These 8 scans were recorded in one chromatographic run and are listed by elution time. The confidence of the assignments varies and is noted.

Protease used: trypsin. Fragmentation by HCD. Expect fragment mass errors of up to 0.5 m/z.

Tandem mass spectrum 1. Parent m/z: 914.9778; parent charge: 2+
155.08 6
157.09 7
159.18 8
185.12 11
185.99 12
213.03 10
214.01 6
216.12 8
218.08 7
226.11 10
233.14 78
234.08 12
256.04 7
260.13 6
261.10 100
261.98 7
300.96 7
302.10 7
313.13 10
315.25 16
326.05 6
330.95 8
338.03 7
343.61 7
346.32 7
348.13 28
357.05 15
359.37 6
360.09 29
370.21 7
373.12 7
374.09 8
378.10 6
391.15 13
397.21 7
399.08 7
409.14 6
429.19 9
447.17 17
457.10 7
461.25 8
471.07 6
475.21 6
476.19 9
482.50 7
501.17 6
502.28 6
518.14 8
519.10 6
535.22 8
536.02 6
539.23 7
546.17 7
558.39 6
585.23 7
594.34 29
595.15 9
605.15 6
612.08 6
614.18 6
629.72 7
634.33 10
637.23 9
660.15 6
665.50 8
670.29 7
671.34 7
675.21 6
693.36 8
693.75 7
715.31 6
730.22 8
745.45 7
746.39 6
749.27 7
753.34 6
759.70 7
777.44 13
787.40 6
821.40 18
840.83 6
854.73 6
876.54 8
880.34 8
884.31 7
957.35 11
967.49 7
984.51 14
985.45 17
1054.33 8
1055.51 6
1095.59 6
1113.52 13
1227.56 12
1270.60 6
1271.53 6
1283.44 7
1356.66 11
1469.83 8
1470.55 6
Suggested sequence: FLVLENEYQVFVNSK, probability 0.99
Chemical formula: C86H129N19O25
Precursor error: +0.2 ppm
Matched intensity: 40%
Fragment assignments:
234.08,y2
348.13,y3
447.17,y4
594.34,y5
693.36,y6
821.40,y7
984.51,y8
1113.52,y9
1227.56,y10
1356.66,y11
1469.83,y12
261.10,b2
360.09,b3
216.12,y2-H2O
429.19,y4-H2O
967.49,y8-NH3
1095.59,y9-H2O
233.14,a2
595.15,y5 isotope

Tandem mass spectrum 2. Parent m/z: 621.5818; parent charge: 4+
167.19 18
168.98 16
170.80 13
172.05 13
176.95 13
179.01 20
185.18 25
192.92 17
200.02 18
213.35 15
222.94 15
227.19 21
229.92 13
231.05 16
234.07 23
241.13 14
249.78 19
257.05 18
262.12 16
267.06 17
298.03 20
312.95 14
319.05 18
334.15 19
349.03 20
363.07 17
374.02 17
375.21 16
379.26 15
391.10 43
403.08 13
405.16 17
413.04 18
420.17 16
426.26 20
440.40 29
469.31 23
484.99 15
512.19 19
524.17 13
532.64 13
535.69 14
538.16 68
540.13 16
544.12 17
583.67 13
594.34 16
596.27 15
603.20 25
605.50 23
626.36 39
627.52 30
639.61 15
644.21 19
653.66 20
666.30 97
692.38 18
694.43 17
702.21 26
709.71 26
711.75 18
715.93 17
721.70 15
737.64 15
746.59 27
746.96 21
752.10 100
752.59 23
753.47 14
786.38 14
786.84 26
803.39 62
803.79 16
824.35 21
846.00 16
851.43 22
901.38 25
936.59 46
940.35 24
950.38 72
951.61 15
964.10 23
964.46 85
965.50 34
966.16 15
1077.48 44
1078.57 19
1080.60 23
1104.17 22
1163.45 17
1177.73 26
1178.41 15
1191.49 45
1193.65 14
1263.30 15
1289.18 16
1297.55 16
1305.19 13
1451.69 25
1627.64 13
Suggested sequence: TKLE(+57.02)DHLEGIINIFHQYSIR, probability 0.30; TKLED(+57.02)HLEGIINIFHQYSIR, probability 0.25; TKLEDH(+57.02)LEGIINIFHQYSIR, probability 0.10; (+57.02)-TKLEDHLEGIINIFHQYSIR, probability 0.05
Fragment assignments, taking the likeliest candidate:
538.16,y4
666.30,y5
803.39,y6
950.38,y7
1177.73,y9
752.10,y18+++
1191.49,y19++
229.92,b2
172.05,b3++
644.21,b5
391.10,b6++
1080.60,b9
1193.65,b10
626.36,b5-H2O
964.46,b16-H2O++
786.38,y6-NH3 or y13-H2O++

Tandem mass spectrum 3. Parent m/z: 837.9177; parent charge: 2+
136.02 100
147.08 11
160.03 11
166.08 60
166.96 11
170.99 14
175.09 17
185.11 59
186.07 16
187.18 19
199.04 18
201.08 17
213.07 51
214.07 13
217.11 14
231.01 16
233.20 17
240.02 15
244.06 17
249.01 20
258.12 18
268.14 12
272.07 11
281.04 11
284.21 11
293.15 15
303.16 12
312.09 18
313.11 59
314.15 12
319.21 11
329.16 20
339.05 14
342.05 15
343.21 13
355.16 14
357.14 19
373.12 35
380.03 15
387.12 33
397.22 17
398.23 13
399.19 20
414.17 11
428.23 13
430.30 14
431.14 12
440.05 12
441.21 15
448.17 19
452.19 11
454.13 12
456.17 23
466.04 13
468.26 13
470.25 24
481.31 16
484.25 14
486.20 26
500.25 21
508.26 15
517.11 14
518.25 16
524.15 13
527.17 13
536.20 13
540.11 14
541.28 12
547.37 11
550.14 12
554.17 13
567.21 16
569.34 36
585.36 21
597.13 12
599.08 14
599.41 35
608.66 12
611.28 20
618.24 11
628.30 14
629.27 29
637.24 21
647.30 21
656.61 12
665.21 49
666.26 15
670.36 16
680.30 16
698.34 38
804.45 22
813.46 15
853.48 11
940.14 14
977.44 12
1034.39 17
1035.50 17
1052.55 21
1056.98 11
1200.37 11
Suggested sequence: VLVSGLEPSTSYEFF, probability 0.99
Chemical formula: C79H115N15O25
Precursor error: +1.2 ppm
Matched intensity: 28%
Peptide ends: one end was not made by the enzyme
Fragment assignments:
166.08,y1
313.11,y2
977.44,y8
213.07,b2
312.09,b3
399.19,b4
456.17,b5
569.34,b6
698.34,b7
680.30,b7-H2O
1052.55,b11-H2O
185.11,a2
284.21,a3
428.23,a5
136.02,immonium Y

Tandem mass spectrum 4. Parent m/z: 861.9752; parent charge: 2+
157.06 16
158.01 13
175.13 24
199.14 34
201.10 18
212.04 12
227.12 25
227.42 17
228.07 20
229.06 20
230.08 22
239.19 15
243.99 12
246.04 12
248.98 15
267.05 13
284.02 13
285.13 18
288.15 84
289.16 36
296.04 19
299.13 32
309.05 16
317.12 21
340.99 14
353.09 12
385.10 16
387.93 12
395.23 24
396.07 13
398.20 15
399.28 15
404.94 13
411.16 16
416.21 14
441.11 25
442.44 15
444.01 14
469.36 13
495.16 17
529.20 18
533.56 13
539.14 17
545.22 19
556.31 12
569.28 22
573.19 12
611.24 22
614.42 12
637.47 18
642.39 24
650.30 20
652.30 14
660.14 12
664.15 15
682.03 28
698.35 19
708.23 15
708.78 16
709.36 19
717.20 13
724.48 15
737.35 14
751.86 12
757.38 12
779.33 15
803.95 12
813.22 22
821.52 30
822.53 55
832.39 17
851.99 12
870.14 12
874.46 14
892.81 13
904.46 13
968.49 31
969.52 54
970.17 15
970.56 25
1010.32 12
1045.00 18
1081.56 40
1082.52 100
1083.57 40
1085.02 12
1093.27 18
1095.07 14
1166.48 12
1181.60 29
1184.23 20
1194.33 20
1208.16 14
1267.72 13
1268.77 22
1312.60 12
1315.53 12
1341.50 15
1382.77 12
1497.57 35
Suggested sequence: LINDSVLFLAAYDLR, probability 0.50; LLNDSVLFLAAYDLR, probability 0.50
Fragment assignments, taking the likeliest candidate:
175.13,y1
288.15,y2
708.23,y6
821.52,y7
411.16,y7++
968.49,y8
1081.56,y9
1267.72,y11
1382.77,y12
227.12,b2
642.39,b6
157.06,y1-H2O
737.35,b7-H2O
199.14,a2
614.42,a6

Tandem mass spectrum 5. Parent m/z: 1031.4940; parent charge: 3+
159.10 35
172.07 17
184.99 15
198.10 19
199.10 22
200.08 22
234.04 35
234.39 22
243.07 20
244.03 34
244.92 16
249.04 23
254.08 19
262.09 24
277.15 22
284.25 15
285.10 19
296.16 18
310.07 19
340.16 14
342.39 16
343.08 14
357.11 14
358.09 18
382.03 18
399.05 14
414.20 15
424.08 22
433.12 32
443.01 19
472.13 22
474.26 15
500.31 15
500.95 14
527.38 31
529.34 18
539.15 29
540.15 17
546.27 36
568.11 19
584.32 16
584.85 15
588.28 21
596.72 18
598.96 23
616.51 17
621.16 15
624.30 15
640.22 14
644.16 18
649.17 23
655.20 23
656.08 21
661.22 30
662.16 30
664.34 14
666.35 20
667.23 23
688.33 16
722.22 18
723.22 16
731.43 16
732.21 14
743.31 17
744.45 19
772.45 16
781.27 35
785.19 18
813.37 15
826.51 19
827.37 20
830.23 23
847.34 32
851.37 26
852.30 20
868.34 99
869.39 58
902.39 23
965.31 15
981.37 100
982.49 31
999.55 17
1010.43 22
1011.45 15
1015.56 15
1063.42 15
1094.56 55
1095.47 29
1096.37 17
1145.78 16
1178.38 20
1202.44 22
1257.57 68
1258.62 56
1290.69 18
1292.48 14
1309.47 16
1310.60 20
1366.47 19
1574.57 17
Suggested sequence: (+57.02)-GFGNIDGEYWLGLENIYLLSNQDNYK, probability 0.70
Fragment assignments:
310.07,y2
424.08,y3
539.15,y4
667.23,y5
781.27,y6
868.34,y7
981.37,y8
1094.56,y9
1257.57,y10
262.09,b2
433.12,b4
546.27,b5
661.22,b6
847.34,b8
1010.43,b9
1309.47,b11
1366.47,b12
244.03,b2-H2O
1292.48,b11-NH3
731.43,b13-H2O++
234.04,a2
159.10,immonium W
869.39,y7 isotope
982.49,y8 isotope
1011.45,b9 isotope
1095.47,y9 isotope
1258.62,y10 isotope

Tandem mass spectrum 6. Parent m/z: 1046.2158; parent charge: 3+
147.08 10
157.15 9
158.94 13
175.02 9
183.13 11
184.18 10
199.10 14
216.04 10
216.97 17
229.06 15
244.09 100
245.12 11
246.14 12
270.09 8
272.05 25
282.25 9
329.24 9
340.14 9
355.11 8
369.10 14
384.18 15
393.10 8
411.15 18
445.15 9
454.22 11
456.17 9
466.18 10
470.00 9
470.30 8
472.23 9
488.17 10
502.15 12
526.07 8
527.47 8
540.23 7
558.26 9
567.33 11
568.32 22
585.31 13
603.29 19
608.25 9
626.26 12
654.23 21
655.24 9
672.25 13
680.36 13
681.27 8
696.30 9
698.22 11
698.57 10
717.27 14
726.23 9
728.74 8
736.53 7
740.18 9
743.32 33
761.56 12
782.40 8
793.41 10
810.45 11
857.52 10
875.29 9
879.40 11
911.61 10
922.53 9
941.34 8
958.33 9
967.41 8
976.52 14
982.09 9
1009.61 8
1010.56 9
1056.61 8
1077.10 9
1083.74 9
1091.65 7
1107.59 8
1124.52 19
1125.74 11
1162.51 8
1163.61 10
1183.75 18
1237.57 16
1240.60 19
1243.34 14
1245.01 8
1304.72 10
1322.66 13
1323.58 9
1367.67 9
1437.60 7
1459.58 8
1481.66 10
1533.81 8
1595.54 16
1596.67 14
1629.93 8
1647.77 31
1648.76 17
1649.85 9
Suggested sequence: (+57.02)-DVTDTTALITWSKPLAEIDSIELTYGVK, probability 0.70
Fragment assignments:
147.08,y1
246.14,y2
466.18,y4
567.33,y5
680.36,y6
922.53,y8
1009.61,y9
1124.52,y10
1237.57,y11
1437.60,y13
1647.77,y15
272.05,b2
488.17,b4
229.06,y2-NH3
1107.59,y10-NH3
1533.81,y14-NH3
1629.93,y15-H2O
355.11,b3-H2O
672.25,b6-H2O
743.32,b7-H2O
941.34,b17-H2O++
244.09,a2
158.94,immonium W
1648.76,y15 isotope

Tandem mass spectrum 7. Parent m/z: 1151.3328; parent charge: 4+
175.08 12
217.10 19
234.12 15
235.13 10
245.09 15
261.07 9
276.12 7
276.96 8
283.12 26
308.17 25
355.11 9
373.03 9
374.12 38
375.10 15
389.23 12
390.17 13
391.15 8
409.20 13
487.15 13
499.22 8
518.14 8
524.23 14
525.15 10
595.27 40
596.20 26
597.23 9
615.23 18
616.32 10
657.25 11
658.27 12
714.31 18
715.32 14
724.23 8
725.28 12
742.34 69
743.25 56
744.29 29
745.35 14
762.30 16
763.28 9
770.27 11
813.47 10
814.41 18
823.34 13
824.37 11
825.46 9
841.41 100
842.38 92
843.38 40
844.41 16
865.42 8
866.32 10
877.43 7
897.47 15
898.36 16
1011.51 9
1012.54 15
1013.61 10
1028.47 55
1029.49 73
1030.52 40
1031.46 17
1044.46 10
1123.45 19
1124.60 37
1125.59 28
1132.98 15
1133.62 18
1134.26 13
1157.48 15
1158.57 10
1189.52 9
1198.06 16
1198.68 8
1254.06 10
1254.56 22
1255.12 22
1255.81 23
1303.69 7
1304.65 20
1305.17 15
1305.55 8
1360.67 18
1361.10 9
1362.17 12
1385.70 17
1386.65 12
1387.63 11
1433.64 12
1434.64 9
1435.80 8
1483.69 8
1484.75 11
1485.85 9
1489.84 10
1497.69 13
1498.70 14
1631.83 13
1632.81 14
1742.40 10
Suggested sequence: (+57.02)-LHTDAFVPGQPFELQFLVLENEYQVFVNNKPIC(+57.02)QFAHR, probability 0.30; LH(+57.02)TDAFVPGQPFELQFLVLENEYQVFVNNKPIC(+57.02)QFAHR, probability 0.10
Fragment assignments, taking the likeliest candidate:
175.08,y1
658.27,y5
1028.47,y8
1483.69,y12
865.42,y14++
1254.06,y20++
1360.67,y34+++
308.17,b2
409.20,b3
524.23,b4
595.27,b5
742.34,b6
841.41,b7
1123.45,b10
724.23,b6-H2O
714.31,a6
1011.51,y8-NH3 or y16++

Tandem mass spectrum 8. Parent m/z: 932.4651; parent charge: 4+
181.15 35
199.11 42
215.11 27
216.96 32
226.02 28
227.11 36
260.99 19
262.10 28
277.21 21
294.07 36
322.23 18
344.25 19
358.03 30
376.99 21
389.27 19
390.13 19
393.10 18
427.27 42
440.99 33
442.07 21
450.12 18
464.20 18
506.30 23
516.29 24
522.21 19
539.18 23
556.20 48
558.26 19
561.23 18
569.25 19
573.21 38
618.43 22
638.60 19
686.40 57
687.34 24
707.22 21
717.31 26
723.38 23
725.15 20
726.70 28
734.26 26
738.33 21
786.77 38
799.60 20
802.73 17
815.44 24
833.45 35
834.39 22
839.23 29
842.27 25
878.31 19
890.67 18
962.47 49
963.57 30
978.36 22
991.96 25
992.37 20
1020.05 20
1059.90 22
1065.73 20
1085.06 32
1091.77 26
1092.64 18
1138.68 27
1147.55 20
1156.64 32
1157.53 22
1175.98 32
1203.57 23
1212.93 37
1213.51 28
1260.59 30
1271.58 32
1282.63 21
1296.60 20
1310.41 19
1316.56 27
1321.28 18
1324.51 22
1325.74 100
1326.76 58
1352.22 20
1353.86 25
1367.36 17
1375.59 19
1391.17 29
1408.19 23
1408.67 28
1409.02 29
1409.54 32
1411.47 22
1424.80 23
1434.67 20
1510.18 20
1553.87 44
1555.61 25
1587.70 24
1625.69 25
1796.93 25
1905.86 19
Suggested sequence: DQPTIDEIFQDLD(+57.02)TNKDKEVSFEEFIVLVSR, probability 0.40; DQPTIDEIFQDLDTNK(+57.02)DKEVSFEEFIVLVSR, probability 0.10; DQPTIDEIFQDLDTNKD(+57.02)KEVSFEEFIVLVSR, probability 0.05; DQPTIDEIFQDLDTNKDKE(+57.02)VSFEEFIVLVSR, probability 0.05
Fragment assignments, taking the likeliest candidate:
262.10,y2
181.15,y3++
573.21,y5
686.40,y6
833.45,y7
962.47,y8
1091.77,y9
1325.74,y11
1424.80,y12
1553.87,y13
1796.93,y15
1156.64,y19++
1212.93,y20++
1408.67,y23++
1587.70,b13
815.44,y7-H2O
226.02,b2-H2O
1020.05,y17++ or y25+++
687.34,y6 isotope
834.39,y7 isotope
963.57,y8 isotope
1092.64,y9 isotope
1326.76,y11 isotope